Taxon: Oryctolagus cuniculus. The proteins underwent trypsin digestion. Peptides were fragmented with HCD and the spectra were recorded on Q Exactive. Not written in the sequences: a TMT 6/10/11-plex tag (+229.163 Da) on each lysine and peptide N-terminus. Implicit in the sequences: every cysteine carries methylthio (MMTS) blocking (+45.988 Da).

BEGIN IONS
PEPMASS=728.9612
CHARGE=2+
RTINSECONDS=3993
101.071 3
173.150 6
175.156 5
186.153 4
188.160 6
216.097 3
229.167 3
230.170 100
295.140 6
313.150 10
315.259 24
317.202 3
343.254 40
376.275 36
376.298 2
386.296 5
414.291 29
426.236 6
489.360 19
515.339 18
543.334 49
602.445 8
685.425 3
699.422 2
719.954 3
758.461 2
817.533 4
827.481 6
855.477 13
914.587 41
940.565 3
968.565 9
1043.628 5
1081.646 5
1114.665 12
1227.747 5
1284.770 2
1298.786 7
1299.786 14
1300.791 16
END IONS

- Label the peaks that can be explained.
  immonium Q 101.071
int. SQ 216.097
intact tag 230.170
int. PSQ-H2O 295.140
int. PSQ 313.150
a1 315.259
b1 343.254
y1 376.275
a2 386.296
b2 414.291
int. PSQL 426.236
y2 489.360
a3 515.339
b3 543.334
y3 602.445
p-H2O^2 719.954
y5 817.533
a6 827.481
b6 855.477
y6 914.587
a7 940.565
b7 968.565
y7 1043.628
b8 1081.646
y8 1114.665

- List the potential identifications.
  LAEPSQLLK
Estimated probability: 0.99

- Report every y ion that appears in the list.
  y1, y2, y3, y5, y6, y7 and y8.

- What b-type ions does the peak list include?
  b1, b2, b3, b6, b7 and b8.

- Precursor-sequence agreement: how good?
  We calculate m/z 728.9606, so the error is +0.8 ppm.

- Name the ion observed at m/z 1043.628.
  For m/z 1043.628, the assignment is y7: the last 7 residues (EPSQLLK), charge 1+.